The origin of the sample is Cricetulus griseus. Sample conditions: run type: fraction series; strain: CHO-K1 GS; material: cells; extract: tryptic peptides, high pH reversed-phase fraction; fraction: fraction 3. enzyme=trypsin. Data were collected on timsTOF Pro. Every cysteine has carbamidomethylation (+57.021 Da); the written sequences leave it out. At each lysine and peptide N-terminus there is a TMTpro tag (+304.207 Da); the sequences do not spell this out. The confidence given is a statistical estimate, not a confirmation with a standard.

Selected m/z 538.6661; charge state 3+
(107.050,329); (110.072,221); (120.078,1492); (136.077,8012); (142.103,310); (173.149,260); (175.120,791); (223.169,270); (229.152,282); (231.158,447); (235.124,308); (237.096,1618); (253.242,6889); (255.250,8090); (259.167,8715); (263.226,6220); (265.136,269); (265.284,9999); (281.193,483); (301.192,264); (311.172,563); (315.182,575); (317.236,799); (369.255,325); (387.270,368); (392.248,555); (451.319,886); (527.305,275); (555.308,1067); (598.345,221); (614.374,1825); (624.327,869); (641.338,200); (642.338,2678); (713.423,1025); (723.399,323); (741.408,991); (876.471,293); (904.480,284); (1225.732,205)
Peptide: KVFEDIVR
ID confidence: 90%
Modifications: only the fixed ones
Precursor error: -2.0 ppm
Bonds covered: 3 of 7
Residues the ladder does not order: V2-D5, I6-V7
Labelled peaks: 175.12 = y1 | 387.27 = y3 | 369.26 = b1++ | 614.37 = b5++ | 120.08 = immonium F